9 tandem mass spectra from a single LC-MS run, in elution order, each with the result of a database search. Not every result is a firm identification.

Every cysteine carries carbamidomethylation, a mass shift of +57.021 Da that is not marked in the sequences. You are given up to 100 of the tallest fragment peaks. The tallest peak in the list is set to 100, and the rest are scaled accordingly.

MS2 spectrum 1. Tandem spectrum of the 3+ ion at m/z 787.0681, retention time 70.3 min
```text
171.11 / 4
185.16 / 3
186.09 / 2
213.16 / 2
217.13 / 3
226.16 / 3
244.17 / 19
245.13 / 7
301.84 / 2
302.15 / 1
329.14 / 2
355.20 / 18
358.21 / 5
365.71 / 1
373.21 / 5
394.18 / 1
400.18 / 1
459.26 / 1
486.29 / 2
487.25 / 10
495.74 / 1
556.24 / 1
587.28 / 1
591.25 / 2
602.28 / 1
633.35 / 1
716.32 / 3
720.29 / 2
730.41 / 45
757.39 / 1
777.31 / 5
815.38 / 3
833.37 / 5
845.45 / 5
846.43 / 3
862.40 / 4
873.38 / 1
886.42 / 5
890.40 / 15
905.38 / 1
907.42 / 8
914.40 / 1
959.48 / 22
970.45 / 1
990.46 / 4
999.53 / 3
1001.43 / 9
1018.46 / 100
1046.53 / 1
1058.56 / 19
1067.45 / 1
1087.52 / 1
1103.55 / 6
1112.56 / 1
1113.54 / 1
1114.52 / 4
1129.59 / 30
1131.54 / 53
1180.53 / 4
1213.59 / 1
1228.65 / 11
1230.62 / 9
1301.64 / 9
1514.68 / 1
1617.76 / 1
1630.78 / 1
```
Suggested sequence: NAIEHD(-h2o)DIQIVAVNDPFIEPK - 40%; NAIEHDD(-h2o)IQIVAVNDPFIEPK - 40%
These differ only in where the modification sits.
Marked peaks for the leading candidate:
y2+ +PK 244.17
y3+ +E 373.21
y4+ +I 486.29
y5+ +F 633.35
y6+ +P 730.41
y6++ 365.71
y8+ +ND 959.48
y9+ +V 1058.56
y10+ +A 1129.59
y11+ +V 1228.65
b2+ +NA 186.09
b7+ 777.31
b8+ +I 890.40
b9+ +Q 1018.46
b10+ +I 1131.54
b11+ +V 1230.62
b12+ +A 1301.64
y2-H2O+ 226.16
y3-H2O+ 355.20
y10-NH3+ 1112.56
b9-NH3+ 1001.43
b10-H2O+ 1113.54
b10-NH3+ 1114.52
b11-NH3+ 1213.59
a8+ 862.40
a9+ 990.46
a10+ 1103.55
int VA 171.11
int IV-CO 185.16
int IV 213.16
int PF-CO 217.13
int PF 245.13
int VND 329.14
int PFI 358.21
int PFIE 487.25

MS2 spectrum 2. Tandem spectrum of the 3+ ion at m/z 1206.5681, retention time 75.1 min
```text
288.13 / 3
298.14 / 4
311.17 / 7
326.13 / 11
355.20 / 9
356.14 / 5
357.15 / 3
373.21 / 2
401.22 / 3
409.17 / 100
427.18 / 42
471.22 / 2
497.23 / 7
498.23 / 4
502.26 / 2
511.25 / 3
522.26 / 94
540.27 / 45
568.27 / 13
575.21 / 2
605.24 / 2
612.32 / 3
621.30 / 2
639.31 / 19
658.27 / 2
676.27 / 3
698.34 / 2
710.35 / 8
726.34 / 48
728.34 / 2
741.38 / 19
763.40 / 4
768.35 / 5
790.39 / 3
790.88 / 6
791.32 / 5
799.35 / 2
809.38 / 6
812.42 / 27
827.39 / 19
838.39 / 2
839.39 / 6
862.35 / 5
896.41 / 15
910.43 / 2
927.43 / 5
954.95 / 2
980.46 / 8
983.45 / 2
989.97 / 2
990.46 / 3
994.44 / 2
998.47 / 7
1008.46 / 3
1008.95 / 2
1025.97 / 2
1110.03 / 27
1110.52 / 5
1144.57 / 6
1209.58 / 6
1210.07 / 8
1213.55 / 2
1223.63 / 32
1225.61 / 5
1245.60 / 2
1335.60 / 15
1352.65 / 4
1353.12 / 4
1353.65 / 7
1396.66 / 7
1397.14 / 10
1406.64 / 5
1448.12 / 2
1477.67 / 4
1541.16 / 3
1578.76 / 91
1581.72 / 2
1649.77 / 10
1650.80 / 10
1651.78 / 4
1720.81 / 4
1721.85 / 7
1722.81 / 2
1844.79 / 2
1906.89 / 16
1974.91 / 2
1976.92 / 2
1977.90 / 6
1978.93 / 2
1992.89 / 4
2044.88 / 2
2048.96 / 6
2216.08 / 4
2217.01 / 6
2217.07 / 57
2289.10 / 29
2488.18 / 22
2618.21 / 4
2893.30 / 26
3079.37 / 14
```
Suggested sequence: DN(-nh3)LTLWTSSEAEAPAAAGEAAPEEPKADAPAAEEPK - 70%
Marked peaks:
y3+ +EPK 373.21
y4+ +E 502.26
y7+ +PAA 741.38
y8+ +A 812.42
y9+ +D 927.43
y10+ +A 998.47
y12+ +PK 1223.63
y12++ 612.32
y13+ +E 1352.65
y15+ +PE 1578.76
y16+ +A 1649.77
y17+ +A 1720.81
y19+ +GE 1906.89
y20+ +A 1977.90
y21+ +A 2048.96
y23+ +PA 2217.07
y24++ +A 1144.57
y26+ +AE 2488.18
b3+ +DN(-nh3)L 326.13
b4+ +T 427.18
b5+ +L 540.27
b6+ +W 726.34
b7+ +T 827.39
y3-H2O+ 355.20
y9-NH3+ 910.43
y10-H2O+ 980.46
b4-H2O+ 409.17
b5-H2O+ 522.26
b7-H2O+ 809.38
b8-H2O+ 896.41
b9-H2O+ 983.45
a3+ 298.14
int WT 288.13
int APAA 311.17
int PEE 356.14
int TLW 401.22
int PAAAGE 497.23

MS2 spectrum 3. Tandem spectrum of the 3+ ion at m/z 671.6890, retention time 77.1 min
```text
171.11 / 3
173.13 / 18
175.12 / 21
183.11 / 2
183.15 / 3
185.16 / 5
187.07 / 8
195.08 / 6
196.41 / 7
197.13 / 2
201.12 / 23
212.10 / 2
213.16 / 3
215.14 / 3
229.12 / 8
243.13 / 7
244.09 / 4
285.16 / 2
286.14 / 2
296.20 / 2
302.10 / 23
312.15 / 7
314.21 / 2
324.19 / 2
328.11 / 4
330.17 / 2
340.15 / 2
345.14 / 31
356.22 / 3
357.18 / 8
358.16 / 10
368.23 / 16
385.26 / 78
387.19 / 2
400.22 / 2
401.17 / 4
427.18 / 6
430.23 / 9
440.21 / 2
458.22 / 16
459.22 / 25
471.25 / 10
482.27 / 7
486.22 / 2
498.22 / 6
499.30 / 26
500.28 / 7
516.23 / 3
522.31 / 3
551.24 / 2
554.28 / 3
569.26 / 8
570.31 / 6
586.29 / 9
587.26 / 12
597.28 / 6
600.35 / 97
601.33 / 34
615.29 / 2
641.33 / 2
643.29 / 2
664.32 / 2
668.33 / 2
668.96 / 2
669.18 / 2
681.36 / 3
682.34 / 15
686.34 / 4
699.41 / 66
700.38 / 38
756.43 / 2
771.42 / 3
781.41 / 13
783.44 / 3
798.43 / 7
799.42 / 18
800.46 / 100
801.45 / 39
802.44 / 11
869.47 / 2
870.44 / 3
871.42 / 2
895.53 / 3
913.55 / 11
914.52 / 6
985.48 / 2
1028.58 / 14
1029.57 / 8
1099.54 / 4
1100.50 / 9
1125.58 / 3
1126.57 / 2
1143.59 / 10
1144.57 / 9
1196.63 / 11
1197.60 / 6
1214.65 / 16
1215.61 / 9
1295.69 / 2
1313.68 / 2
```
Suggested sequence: TQDIQ(deam)LVADDLTVTNPIR - 98%
PTMs: deamidation on Q5; Share of listed intensity explained: 73%; Order not shown by the fragments: T1-D3, P16-I17
Marked peaks:
y1+ +R 175.12
y3+ +PI 385.26
y4+ +N 499.30
y5+ +T 600.35
y6+ +V 699.41
y7+ +T 800.46
y8+ +L 913.55
y9+ +D 1028.58
y10+ +D 1143.59
y11+ +A 1214.65
y12+ +V 1313.68
b3+ +TQD 345.14
b4+ +I 458.22
b5+ +Q(deam) 587.26
b7+ +LV 799.42
b8+ +A 870.44
b9+ +D 985.48
b10+ +D 1100.50
y3-NH3+ 368.23
y4-NH3+ 482.27
y7-NH3+ 783.44
y8-H2O+ 895.53
y10-H2O+ 1125.58
y10-NH3+ 1126.57
y11-H2O+ 1196.63
y11-NH3+ 1197.60
y12-H2O+ 1295.69
b2-H2O+ 212.10
b3-NH3+ 328.11
b4-H2O+ 440.21
b5-H2O+ 569.26
b6-H2O+ 682.34
b7-H2O+ 781.41
a4+ 430.23
int VA 171.11
int TV-CO 173.13
int TV-H2O 183.11
int LV-CO 185.16
int AD 187.07
int LT-H2O 197.13
int TV 201.12
int LV 213.16
int LT 215.14
int DI 229.12
int IQ(deam) 243.13
int QD 244.09
int VAD 286.14
int LTV-H2O 296.20
int ADD 302.10
int DLT-H2O 312.15
int LTV 314.21
int DLT 330.17
int IQ(deam)L 356.22
int QDI 357.18
int DIQ(deam) 358.16
int VADD 401.17
int DIQ(deam)L 471.25

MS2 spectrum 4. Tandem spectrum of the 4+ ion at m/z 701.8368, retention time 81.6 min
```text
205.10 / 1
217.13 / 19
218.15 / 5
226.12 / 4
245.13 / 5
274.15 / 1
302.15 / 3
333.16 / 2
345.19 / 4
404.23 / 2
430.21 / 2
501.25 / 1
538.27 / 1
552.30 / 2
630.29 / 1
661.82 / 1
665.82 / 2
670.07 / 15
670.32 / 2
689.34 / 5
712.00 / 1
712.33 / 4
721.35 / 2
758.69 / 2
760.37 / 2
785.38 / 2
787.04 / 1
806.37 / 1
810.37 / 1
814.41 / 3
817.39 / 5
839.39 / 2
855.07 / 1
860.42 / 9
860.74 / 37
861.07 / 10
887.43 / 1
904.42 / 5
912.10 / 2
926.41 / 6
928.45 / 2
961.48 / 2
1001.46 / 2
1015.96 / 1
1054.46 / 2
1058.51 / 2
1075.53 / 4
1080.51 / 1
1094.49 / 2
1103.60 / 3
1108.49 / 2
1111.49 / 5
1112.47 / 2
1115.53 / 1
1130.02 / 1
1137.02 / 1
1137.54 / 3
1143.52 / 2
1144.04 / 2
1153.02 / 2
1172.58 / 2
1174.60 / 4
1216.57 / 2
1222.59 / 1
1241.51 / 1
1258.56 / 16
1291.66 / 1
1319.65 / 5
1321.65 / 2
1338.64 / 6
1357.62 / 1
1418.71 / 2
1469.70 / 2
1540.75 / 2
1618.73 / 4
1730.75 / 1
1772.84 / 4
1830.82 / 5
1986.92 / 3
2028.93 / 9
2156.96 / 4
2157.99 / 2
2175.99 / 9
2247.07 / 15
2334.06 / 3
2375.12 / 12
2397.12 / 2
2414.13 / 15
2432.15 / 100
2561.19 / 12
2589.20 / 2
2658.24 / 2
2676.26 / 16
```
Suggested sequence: no peptide assigned

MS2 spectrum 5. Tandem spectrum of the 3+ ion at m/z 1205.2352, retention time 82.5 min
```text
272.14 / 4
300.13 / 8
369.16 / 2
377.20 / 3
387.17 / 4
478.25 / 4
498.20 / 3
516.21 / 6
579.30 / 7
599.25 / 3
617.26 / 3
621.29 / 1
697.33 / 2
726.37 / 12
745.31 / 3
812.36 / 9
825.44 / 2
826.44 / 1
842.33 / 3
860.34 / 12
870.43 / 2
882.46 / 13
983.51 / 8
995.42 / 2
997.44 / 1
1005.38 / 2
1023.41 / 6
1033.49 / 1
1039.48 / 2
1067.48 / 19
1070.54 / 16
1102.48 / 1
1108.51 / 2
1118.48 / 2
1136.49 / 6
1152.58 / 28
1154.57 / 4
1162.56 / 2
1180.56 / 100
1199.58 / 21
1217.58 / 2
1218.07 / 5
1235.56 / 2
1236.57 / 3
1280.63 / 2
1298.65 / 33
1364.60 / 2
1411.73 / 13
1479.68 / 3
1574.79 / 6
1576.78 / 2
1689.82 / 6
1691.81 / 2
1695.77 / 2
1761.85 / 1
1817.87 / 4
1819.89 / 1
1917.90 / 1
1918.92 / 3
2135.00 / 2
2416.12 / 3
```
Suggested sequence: FYTERDPSAIPW(ox)SETGADYIVESTGVFTTTEK - 70%
Marked peaks:
y3+ +TEK 377.20
y4+ +T 478.25
y5+ +T 579.30
y6+ +F 726.37
y7+ +V 825.44
y8+ +G 882.46
y9+ +T 983.51
y10+ +S 1070.54
y11+ +E 1199.58
y12+ +V 1298.65
y13+ +I 1411.73
y14+ +Y 1574.79
y15+ +D 1689.82
y17+ +GA 1817.87
y18+ +T 1918.92
y20+ +SE 2135.00
y22++ +PW(ox) 1217.58
b5+ 697.33
b6+ +D 812.36
b9+ +PSA 1067.48
b10+ +I 1180.56
b12+ +PW(ox) 1479.68
b14+ +SE 1695.77
y12-H2O+ 1280.63
y22-H2O+ 2416.12
b10-H2O+ 1162.56
a9+ 1039.48
int PW(ox)-CO 272.14
int PW(ox) 300.13
int PW(ox)S-H2O 369.16
int PW(ox)S 387.17
int PW(ox)SE 516.21
int PW(ox)SET 617.26
y22++ isotope 1218.07

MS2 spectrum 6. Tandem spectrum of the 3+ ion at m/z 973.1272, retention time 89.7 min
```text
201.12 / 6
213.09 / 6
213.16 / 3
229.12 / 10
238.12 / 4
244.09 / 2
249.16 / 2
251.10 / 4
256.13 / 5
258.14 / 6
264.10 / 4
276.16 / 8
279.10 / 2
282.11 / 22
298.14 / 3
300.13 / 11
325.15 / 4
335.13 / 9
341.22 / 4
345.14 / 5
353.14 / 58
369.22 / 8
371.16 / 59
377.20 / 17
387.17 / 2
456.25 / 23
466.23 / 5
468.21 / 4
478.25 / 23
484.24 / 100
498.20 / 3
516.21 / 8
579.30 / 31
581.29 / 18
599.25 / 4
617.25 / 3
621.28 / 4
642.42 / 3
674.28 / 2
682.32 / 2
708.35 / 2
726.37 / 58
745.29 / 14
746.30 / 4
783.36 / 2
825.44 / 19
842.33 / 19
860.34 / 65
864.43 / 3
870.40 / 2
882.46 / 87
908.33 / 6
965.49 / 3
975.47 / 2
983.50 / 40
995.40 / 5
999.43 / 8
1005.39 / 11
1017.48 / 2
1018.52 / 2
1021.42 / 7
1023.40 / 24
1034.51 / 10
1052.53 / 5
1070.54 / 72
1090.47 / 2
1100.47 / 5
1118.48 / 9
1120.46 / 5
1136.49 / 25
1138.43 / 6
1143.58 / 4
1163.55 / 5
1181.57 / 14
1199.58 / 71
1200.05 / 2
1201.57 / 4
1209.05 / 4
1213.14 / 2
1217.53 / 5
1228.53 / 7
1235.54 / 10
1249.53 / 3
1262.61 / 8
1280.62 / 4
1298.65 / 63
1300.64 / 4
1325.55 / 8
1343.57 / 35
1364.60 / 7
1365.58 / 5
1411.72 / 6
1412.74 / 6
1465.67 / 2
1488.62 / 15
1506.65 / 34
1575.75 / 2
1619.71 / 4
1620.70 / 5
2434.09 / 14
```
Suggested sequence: DPSAIPW(ox)SETGADYIVESTGVFTTTEK - 90%
PTMs: oxidation on W7; Share of listed intensity explained: 75%; Order not shown by the fragments: D1-P2, S3-A4, G11-A12, E26-K27
Marked peaks:
y2+ +EK 276.16
y3+ +T 377.20
y4+ +T 478.25
y5+ +T 579.30
y6+ +F 726.37
y7+ +V 825.44
y8+ +G 882.46
y9+ +T 983.50
y10+ +S 1070.54
y11+ +E 1199.58
y12+ +V 1298.65
y13+ +I 1411.72
y22+ 2434.09
b2+ +DP 213.09
b4+ +SA 371.16
b5+ +I 484.24
b6+ +P 581.29
b7+ +W(ox) 783.36
b8+ +S 870.40
b9+ +E 999.43
b10+ +T 1100.47
b12+ +GA 1228.53
b13+ +D 1343.57
b14+ +Y 1506.65
b15+ +I 1619.71
y2-H2O+ 258.14
y6-H2O+ 708.35
y8-H2O+ 864.43
y9-H2O+ 965.49
y10-H2O+ 1052.53
y11-H2O+ 1181.57
y12-H2O+ 1280.62
y22-NH3++ 1209.05
y24-H2O++ 1300.64
b3-H2O+ 282.11
b4-H2O+ 353.14
b5-H2O+ 466.23
b13-H2O+ 1325.55
b14-H2O+ 1488.62
a5+ 456.25
int VE-CO 201.12
int IV 213.16
int VE 229.12
int PSA-H2O 238.12
int GAD 244.09
int DY-CO 251.10
int PSA 256.13
int DY 279.10
int TGAD 345.14
int PSAI 369.22
int PW(ox)S 387.17
int PW(ox)SE 516.21
int PW(ox)SET 617.25
int PW(ox)SETG 674.28

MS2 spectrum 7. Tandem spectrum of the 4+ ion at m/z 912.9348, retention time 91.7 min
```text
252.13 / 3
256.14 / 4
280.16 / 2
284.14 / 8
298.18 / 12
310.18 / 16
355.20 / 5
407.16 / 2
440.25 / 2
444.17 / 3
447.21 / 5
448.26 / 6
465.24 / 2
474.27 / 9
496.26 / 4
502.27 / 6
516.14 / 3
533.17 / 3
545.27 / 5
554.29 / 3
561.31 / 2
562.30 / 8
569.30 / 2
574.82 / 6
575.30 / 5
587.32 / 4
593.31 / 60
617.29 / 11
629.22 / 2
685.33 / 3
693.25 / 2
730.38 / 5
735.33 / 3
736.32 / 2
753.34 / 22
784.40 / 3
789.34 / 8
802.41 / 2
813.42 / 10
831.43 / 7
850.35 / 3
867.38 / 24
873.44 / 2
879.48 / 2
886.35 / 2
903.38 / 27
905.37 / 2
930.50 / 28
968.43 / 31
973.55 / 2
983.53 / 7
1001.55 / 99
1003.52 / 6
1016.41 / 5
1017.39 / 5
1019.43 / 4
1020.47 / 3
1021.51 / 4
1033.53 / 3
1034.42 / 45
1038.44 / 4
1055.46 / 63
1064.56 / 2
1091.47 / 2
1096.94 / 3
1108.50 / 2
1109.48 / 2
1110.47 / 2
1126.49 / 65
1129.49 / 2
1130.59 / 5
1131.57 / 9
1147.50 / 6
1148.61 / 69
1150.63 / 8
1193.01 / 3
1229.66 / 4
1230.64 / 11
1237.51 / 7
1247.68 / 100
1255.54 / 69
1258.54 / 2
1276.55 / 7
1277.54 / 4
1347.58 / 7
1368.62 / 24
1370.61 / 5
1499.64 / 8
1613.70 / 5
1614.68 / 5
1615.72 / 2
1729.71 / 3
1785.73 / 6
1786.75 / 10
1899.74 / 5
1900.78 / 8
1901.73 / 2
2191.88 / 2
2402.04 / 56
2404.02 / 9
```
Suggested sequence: KVGYNPATVAFVPISGFNGDN(deam)MLEASTNCPWYK - 50%; KVGYNPATVAFVPISGFN(deam)GDNMLEASTNCPWYK - 45%
These differ only in where the modification sits.
Marked peaks for the leading candidate:
y2+ +YK 310.18
y3+ +W 496.26
y4+ +P 593.31
y5+ +C 753.34
y6+ +N 867.38
y7+ +T 968.43
y8+ +S 1055.46
y9+ +A 1126.49
y10+ +E 1255.54
y11+ +L 1368.62
y12+ +M 1499.64
y13+ +N(deam) 1614.68
y14+ +D 1729.71
y15+ +G 1786.75
y16+ +N 1900.78
y19+ +SGF 2191.88
y21+ +PI 2402.04
b4+ 448.26
b5+ +N 562.30
b7+ +PA 730.38
b8+ +T 831.43
b9+ +V 930.50
b10+ +A 1001.55
b11+ +F 1148.61
b11++ 574.82
b12+ +V 1247.68
y5-NH3+ 736.32
y6-NH3+ 850.35
y8-NH3+ 1038.44
y9-H2O+ 1108.50
y9-NH3+ 1109.48
y10-H2O+ 1237.51
y21-NH3++ 1193.01
b5-NH3+ 545.27
b8-H2O+ 813.42
b10-H2O+ 983.53
b11-H2O+ 1130.59
b11-NH3+ 1131.57
b12-H2O+ 1229.66
b12-NH3+ 1230.64
a10+ 973.55
int PW-CO 256.14
int PIS-H2O 280.16
int PW 284.14
int PIS 298.18
int PISG 355.20
int PATVA 440.25
int CPW 444.17
int PATVAF 587.32

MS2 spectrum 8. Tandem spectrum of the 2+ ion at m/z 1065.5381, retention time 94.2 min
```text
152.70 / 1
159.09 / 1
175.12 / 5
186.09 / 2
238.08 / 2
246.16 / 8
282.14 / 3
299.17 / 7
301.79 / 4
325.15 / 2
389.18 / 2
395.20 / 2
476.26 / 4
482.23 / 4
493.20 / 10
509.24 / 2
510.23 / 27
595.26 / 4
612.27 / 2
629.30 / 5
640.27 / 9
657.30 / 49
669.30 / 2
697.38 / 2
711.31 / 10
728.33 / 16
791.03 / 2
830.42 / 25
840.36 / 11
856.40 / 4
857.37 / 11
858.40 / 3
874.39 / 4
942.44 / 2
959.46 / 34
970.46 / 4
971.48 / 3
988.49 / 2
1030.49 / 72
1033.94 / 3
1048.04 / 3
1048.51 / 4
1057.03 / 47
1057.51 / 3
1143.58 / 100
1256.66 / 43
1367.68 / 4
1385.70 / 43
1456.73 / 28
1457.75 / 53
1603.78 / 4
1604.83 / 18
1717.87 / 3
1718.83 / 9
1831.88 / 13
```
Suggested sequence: QGLNNFAEILAETD(-h2o)GVMVAR - 75%; QGLNNFAEILAET(-h2o)DGVMVAR - 15%
These differ only in where the modification sits.
Marked peaks for the leading candidate:
y1+ +R 175.12
y2+ +A 246.16
y4+ +MV 476.26
y8+ 830.42
y9+ +E 959.46
y10+ +A 1030.49
y11+ +L 1143.58
y12+ +I 1256.66
y13+ +E 1385.70
y14+ +A 1456.73
y15+ +F 1603.78
y16+ +N 1717.87
y17+ +N 1831.88
b2+ +QG 186.09
b3+ +L 299.17
b8+ 874.39
y9-NH3+ 942.44
y13-H2O+ 1367.68
b3-NH3+ 282.14
b4-H2O+ 395.20
b5-H2O+ 509.24
b5-NH3+ 510.23
b6-NH3+ 657.30
b7-NH3+ 728.33
b8-H2O+ 856.40
b8-NH3+ 857.37
b9-NH3+ 970.46
precursor-NH3++ 1057.03

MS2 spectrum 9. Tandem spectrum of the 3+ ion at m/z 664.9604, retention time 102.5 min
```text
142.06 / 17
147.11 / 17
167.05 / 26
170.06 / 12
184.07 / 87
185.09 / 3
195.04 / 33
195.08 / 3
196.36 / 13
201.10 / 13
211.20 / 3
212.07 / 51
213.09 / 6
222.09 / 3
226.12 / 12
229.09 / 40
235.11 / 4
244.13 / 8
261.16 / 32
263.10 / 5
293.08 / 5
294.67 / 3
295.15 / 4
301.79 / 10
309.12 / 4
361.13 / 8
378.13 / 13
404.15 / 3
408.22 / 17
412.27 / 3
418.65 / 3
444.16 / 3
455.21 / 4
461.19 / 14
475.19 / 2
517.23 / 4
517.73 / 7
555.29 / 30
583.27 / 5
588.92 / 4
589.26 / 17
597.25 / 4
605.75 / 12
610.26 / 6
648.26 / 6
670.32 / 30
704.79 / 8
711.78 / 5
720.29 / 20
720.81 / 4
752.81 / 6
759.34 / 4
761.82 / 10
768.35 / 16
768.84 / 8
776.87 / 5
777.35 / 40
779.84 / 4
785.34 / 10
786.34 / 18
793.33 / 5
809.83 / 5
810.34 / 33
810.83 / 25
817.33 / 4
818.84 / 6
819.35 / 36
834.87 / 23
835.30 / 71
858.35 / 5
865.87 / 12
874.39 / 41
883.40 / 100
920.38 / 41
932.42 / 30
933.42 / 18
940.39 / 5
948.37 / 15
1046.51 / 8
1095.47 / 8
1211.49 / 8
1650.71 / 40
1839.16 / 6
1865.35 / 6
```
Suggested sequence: NNPDLENLLFDDFFNK and a calcium ion in place of two protons (+37.947 Da), position not fixed by the fragments - 90%
Marked peaks:
y1+ +K 147.11
y2+ +N 261.16
y3+ +F 408.22
y4+ +F 555.29
y5+ +D 670.32
y6+ +D 785.34
y7+ +F 932.42
b2+ +NN 229.09
b7+ 835.30
b8+ +L 948.37
y2-NH3+ 244.13
y12-NH3++ 768.35
y13-NH3+ 1650.71
y14-NH3++ 874.39
b2-NH3+ 212.07
b3-NH3+ 309.12
a2+ 201.10
a8+ 920.38
int FDD 378.13

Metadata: Origin (species): Sordaria macrospora. For digestion, trypsin was used.